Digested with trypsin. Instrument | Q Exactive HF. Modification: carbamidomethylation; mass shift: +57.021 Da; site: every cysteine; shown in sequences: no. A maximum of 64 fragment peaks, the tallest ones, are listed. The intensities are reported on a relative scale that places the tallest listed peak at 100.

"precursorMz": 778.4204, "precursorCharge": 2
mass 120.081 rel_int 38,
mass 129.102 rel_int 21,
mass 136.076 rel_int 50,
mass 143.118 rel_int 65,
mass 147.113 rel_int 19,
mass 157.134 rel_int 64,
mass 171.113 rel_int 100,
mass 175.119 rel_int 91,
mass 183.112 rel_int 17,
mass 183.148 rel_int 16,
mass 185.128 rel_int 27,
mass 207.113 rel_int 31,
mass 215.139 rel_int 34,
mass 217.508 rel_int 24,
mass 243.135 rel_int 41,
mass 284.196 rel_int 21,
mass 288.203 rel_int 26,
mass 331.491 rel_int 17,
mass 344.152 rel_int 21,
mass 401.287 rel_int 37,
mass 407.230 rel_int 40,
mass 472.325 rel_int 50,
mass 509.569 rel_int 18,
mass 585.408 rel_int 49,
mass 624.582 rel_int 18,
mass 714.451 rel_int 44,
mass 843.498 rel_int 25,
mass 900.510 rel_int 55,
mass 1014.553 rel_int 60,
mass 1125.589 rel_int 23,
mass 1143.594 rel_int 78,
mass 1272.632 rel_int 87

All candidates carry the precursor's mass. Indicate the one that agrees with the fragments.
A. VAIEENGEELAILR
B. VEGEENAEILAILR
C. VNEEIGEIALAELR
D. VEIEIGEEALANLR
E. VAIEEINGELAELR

The answer is A.

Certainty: 99%
Peak annotations: 143.12 is a2; 157.13 is internal AI-CO; 171.11 is b2; 175.12 is y1; 185.13 is internal AI; 215.14 is internal IE-CO; 243.14 is internal IE; 284.20 is b3; 288.20 is y2; 401.29 is y3; 472.33 is y4; 585.41 is y5; 714.45 is y6; 843.50 is y7; 900.51 is y8; 1014.55 is y9; 1125.59 is y10-H2O; 1143.59 is y10; 1272.63 is y11